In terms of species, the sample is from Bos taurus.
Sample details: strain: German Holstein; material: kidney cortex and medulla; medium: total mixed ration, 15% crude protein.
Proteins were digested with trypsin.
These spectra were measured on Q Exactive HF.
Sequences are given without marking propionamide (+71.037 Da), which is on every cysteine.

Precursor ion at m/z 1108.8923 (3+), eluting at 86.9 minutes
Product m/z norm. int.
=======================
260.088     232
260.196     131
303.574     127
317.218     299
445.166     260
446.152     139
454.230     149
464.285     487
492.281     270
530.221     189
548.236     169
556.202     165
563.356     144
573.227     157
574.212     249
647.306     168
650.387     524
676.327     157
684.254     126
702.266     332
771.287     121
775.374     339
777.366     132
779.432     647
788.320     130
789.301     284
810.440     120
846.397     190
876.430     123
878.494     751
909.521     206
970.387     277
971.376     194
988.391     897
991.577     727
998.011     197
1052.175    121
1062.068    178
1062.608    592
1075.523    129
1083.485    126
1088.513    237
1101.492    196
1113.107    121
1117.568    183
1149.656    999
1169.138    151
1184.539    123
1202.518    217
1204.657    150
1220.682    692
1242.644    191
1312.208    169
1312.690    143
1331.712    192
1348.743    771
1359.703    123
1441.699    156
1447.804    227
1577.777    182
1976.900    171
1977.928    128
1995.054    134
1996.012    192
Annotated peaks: 260.088 int(SGD), 260.196 y2, 317.218 y3, 446.152 b5, 464.285 y4, 548.236 int(PSFSE), 556.202 b6-H2O, 563.356 y5, 574.212 b6, 647.306 int(PSFSEV), 650.387 y6, 684.254 b7-H2O, 702.266 b7, 771.287 b8-H2O, 779.432 y7, 789.301 b8, 878.494 y8, 970.387 b10-H2O, 971.376 b10-NH3, 988.391 b10, 991.577 y9, 998.011 y19++, 1062.068 y20++, 1062.608 y10, 1083.485 b11-H2O, 1088.513 b21++, 1101.492 b11, 1149.656 y11, 1169.138 y22++, 1184.539 b12-H2O, 1202.518 b12, 1204.657 y23++, 1220.682 y12, 1312.208 y25++, 1331.712 y13-NH3, 1348.743 y13, 1447.804 y14, 1976.900 b19, 1995.054 y19
Top hit: [+42.0106]-SSGDGQQSQALTKPSFSEVQASALVESVFGLK (confidence 99%)
Error: +0.9 ppm; Share of listed intensity explained: 75%; Backbone bonds with an ion: 22 of 31; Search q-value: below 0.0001; Neutral mass: 3323.655 Da; Residues the ladder does not order: S1-G5, P14-E18, L31-K32